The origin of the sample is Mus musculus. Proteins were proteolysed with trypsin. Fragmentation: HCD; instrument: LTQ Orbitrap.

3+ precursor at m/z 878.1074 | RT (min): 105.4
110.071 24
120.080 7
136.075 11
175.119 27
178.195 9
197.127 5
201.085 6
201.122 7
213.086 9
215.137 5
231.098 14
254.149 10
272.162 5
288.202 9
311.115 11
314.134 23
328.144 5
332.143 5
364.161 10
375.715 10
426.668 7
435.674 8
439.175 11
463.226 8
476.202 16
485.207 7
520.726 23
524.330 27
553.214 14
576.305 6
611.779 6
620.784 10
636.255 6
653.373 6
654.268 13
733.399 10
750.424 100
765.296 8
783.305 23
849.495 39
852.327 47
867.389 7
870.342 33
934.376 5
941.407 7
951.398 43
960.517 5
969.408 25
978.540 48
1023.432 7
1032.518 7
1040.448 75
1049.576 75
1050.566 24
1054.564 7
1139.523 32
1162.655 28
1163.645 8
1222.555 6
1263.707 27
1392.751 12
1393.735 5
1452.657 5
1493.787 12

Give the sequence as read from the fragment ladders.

The 3+ precursor ion, m/z 878.1074, has neutral mass 2631.300 Da.

The y series goes from the C-terminus, and its starting value is water plus a proton (19.018):
y1 175.119: +156.101 = R
y2 288.202: +113.083 = L/I
y4 524.330: +236.128 = a gap consistent with H + V
y5 653.373: +129.043 = E
y6 750.424: +97.051 = P
y7 849.495: +99.071 = V
y8 978.540: +129.045 = E
y9 1049.576: +71.036 = A
y10 1162.655: +113.079 = L/I
y11 1263.707: +101.052 = T
y12 1392.751: +129.044 = E
y13 1493.787: +101.036 = T
What remains between the final y ion and the whole peptide (MH+)? 1138.52 = an open gap

Starting from a proton (1.007), the b series reads from the N-terminus:
b2 311.115: +310.108 = a gap consistent with M(+15.99) + Y
b3 439.175: +128.060 = Q
b4 553.214: +114.039 = N
b5 654.268: +101.054 = T
b6 783.305: +129.037 = E
b7 870.342: +87.037 = S
b8 969.408: +99.066 = V
b9 1040.448: +71.040 = A
b10 1139.523: +99.075 = V

That gives (310.108 Da)QNTESVAVTETLAEVPE(236.128 Da)LR; these steps do not settle the rest. Mass does not tell L from I, so L stands for either.

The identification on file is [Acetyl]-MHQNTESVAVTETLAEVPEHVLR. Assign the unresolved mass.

310.108 Da is [Acetyl]-MH, whose residues add up to 310.110.
236.128 Da is HV, whose residues add up to 236.127.
Its calculated mass is 2631.296 Da, and the precursor gives 2631.300.

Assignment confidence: 0.99
Annotated peaks:
110.071,imm(H)
175.119,y1
197.127,int. VP
201.085,int. AE
201.122,int. VT
213.086,int. TE-H2O
215.137,int. TL
231.098,int. TE
254.149,int. AVT-H2O
272.162,int. AVT
288.202,y2
311.115,b2
314.134,int. TET-H2O
332.143,int. TET
364.161,int. PEH
375.715,y6²⁺
426.668,b7-H2O²⁺
435.674,b7²⁺
439.175,b3
463.226,int. VPEH
476.202,b8-H2O²⁺
485.207,b8²⁺
520.726,b9²⁺
524.330,y4
553.214,b4
611.779,b11-H2O²⁺
620.784,b11²⁺
636.255,b5-H2O
653.373,y5
654.268,b5
733.399,y6-NH3
750.424,y6
765.296,b6-H2O
783.305,b6
849.495,y7
852.327,b7-H2O
870.342,b7
941.407,a8
951.398,b8-H2O
960.517,y8-H2O
969.408,b8
978.540,y8
1023.432,b9-NH3
1040.448,b9
1049.576,y9
1139.523,b10
1162.655,y10
1222.555,b11-H2O
1263.707,y11
1392.751,y12
1452.657,b13-H2O
1493.787,y13